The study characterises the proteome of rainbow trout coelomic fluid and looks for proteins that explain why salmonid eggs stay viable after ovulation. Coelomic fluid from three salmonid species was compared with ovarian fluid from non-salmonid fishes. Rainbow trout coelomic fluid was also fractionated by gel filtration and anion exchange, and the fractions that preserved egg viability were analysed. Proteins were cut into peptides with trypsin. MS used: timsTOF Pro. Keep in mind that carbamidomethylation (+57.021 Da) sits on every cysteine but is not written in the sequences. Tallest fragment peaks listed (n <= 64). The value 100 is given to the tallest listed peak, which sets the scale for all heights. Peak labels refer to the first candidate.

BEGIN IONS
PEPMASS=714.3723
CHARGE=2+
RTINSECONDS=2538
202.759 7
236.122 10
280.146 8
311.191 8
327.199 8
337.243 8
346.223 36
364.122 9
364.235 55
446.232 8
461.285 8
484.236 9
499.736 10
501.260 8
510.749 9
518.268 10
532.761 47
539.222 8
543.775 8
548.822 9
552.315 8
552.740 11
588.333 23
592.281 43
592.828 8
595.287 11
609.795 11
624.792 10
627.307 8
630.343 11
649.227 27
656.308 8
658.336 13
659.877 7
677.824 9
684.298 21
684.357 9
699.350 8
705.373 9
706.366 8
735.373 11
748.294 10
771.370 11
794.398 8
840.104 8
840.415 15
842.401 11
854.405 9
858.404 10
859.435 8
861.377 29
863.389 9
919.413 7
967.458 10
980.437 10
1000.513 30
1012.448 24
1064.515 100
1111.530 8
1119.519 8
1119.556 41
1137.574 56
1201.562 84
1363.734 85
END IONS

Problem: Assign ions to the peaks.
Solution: {"588.333": "y6", "735.373": "y7 +M[+15.9949]", "967.458": "y9 +TM", "484.236": "y9^2", "1064.515": "y10 +P", "532.761": "y10^2", "1201.562": "y11 +H", "364.235": "b3 +LLH", "461.285": "b4 +P", "840.415": "b7 +TMM[+15.9949]", "1012.448": "b9 +GD", "1111.530": "b10 +V", "1000.513": "y10-CH4SO", "1137.574": "y11-CH4SO", "592.281": "y11-H2O^2", "346.223": "b3-H2O", "705.373": "p-H2O^2"}

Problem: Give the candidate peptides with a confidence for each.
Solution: LLHPTMM[+15.9949]GDVLGK
Estimated probability: 90%
Alternatives: LLHPTM[+15.9949]MGDVLGK, 10%
Too few site-determining ions to place the modification firmly.

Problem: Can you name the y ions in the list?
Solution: y6, y7, y9, y10 and y11.

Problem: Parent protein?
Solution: Complement C3 (GSONMT00020946001, A0A060XVF4, Oncorhynchus mykiss), residues 1116 to 1128 (not unique: other genes encoding it, 4).